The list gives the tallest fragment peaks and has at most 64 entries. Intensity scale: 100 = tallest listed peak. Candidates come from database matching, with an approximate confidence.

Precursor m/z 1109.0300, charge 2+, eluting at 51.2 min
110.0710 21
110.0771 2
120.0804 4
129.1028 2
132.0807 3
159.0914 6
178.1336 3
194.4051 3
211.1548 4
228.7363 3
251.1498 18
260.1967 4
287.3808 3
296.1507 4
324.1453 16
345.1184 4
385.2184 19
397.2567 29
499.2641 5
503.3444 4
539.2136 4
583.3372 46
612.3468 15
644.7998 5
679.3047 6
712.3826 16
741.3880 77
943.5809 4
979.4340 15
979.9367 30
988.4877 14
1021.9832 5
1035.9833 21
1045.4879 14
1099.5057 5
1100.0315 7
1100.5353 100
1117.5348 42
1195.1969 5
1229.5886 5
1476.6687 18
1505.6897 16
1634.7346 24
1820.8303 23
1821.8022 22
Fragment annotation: 260.20 [y2]; 397.26 [y3]; 583.34 [y4]; 712.38 [y5]; 988.49 [y7]; 1117.53 [y8]; 1476.67 [y11]; 385.22 [b3]; 499.26 [b4]; 612.35 [b5]; 741.39 [b6]; 1100.54 [b9]; 1229.59 [b10]; 1505.69 [b12]; 1634.73 [b13]; 1820.83 [b14]; 979.43 [b15^2]; 1035.98 [b16^2]; 129.10 [y1-H2O]; 1099.51 [y8-H2O]; 1021.98 [y16-H2O^2]; 1100.03 [p-H2O^2]; 251.15 [internal HL]; 296.15 [internal WH-CO]; 324.15 [internal WH]; 539.21 [internal FDEF]; 110.07 [imm. H]; 120.08 [imm. F]; 159.09 [imm. W]; 979.94 [b15^2 isotope]
Leading candidate: RVENIEPFDEFEEWHLK
How sure: firm
Modifications: none
Elemental formula: C102H145N25O31
Monoisotopic mass: 2216.0538 Da
Precursor error: -3.8 ppm
Bonds covered: 11 of 16
Protein match: tRNA wybutosine-synthesizing protein 4 (LCMT2, O60294)
Location: 286-302
Protein's organism: Homo sapiens
Measured neutral mass: 2216.045 Da
Stretches of unproven order: R1-E3, P7-D9, F11-E12

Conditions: Sampled organism(s): Homo sapiens. Cleavage enzyme: trypsin. MS2 fragmentation method: HCD.